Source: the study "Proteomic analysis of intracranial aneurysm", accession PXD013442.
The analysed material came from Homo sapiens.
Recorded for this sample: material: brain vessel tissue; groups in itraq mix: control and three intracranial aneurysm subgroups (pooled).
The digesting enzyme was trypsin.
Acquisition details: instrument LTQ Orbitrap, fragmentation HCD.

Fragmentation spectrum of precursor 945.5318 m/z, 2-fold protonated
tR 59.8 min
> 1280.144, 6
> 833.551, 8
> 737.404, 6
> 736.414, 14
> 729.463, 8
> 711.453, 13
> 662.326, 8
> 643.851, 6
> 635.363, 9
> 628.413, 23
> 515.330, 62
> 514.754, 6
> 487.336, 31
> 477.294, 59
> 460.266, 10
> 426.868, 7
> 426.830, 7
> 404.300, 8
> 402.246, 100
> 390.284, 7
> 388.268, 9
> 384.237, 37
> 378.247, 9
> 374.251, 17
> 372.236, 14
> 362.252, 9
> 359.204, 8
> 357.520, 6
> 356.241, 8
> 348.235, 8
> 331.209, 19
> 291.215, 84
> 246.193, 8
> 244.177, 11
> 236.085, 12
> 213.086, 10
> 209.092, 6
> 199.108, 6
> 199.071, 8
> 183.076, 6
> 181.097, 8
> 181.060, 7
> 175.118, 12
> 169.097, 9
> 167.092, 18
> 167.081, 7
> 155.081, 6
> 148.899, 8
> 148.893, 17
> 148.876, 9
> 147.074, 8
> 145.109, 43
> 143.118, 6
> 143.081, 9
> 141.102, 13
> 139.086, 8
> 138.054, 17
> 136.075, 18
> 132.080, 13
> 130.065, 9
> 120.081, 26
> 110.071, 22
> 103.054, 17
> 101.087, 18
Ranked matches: {"[iTRAQ4plex]-VSALLTPAEQTGTWK[iTRAQ4plex]": 0.99}
Modifications: an iTRAQ 4-plex tag on the N-terminus and an iTRAQ 4-plex tag on K15 | Molecular formula: C80[13C]6H140N20[15N]2O25 | Theoretical neutral mass: 1889.0502 Da | Precursor error: -0.6 ppm | Bonds covered: 10 of 14 | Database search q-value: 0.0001 | From protein: Apolipoprotein B-100 (APOB, P04114) | Position in protein: 1968-1982 | Protein's organism: Homo sapiens | Measured neutral mass: 1889.049 Da | Order not shown by the fragments: P7-Q10, G12-T13
Ion assignments: PA-CO internal = 141.102; cleaved tag = 145.109; PA internal = 169.097; TP-H2O internal = 181.097; TP internal = 199.108; b(1) = 244.177; y(1) = 291.215; b(2) = 331.209; a(3) = 374.251; b(3)-H2O = 384.237; b(3) = 402.246; y(2)-NH3 = 460.266; y(2) = 477.294; a(4) = 487.336; b(4) = 515.330; b(5) = 628.413; y(4) = 635.363; b(6)-H2O = 711.453; b(6) = 729.463; y(5) = 736.414